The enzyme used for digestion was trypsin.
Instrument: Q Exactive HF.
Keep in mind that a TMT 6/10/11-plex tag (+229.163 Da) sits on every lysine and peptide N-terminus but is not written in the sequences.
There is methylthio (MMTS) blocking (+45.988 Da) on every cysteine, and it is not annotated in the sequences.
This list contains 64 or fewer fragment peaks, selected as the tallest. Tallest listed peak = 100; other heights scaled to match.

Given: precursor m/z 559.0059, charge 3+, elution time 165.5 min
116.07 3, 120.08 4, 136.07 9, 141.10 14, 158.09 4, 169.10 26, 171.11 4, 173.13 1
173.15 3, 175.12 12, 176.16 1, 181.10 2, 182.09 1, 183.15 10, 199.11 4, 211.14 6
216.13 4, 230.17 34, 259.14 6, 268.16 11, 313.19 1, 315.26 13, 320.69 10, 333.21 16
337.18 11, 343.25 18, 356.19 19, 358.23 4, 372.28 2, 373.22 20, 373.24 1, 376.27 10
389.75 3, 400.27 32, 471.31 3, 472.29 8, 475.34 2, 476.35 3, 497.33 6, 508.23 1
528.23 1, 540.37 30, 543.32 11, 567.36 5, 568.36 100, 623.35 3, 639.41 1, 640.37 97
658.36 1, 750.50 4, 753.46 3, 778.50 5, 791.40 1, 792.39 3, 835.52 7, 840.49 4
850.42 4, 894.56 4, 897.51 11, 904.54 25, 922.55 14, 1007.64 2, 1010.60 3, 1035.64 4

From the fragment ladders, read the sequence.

The precursor at m/z 559.0059, charge 3+, has a neutral mass of 1673.996 Da.

The y series goes from the C-terminus, and its starting value is water plus a proton (19.018):
y1 175.12: +156.10 = R
y3 373.22: +198.10 = maybe P + T; order not shown
y4 472.29: +99.07 = V
y5 543.32: +71.03 = A
y6 640.37: +97.05 = P
y7 753.46: +113.09 = L/I
y8 840.49: +87.03 = S
y9 897.51: +57.02 = G
y10 1010.60: +113.09 = L/I
Beyond the last y ion, up to the whole peptide (MH+): 664.40 = a stretch that the mass alone does not identify

b series | from N-terminus | start H+ (1.007):
b1 343.25: +342.24 = L/I with the terminal +229.16
b2 400.27: +57.02 = G
b3 497.33: +97.06 = P
b4 568.36: +71.03 = A
b6 778.50: +210.14 = maybe L/I + P; order not shown
b7 835.52: +57.02 = G
b8 922.55: +87.03 = S
b9 1035.64: +113.09 = L/I

The complement of y 1010.60 lies 97.05 from b 568.36: P

So far the sequence reads LGPAPLGSLPAV[gap 198.10]R, with masses in place of the unread parts. L = Leu or Ile.

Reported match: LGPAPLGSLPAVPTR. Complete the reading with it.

198.10: PT, 198.100 by calculation
Total: 1674.003 Da calculated, 1673.996 Da from the precursor.

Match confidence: 0.99
Peak annotations:
- 141.10: internal PA-CO
- 158.09: y1-NH3
- 169.10: internal PA
- 171.11: internal LG
- 175.12: y1
- 181.10: internal PT-H2O
- 183.15: internal PL-CO
- 199.11: internal PT
- 211.14: internal PL
- 230.17: intact tag
- 259.14: y2-NH3
- 268.16: internal PLG
- 315.26: a1
- 320.69: y6²⁺
- 343.25: b1
- 356.19: y3-NH3
- 372.28: a2
- 373.22: y3
- 400.27: b2
- 472.29: y4
- 497.33: b3
- 540.37: a4
- 543.32: y5
- 568.36: b4
- 623.35: y6-NH3
- 640.37: y6
- 658.36: y14-NH3²⁺
- 750.50: a6
- 753.46: y7
- 778.50: b6
- 835.52: b7
- 840.49: y8
- 894.56: a8
- 897.51: y9
- 904.54: b8-H2O
- 922.55: b8
- 1007.64: a9
- 1010.60: y10
- 1035.64: b9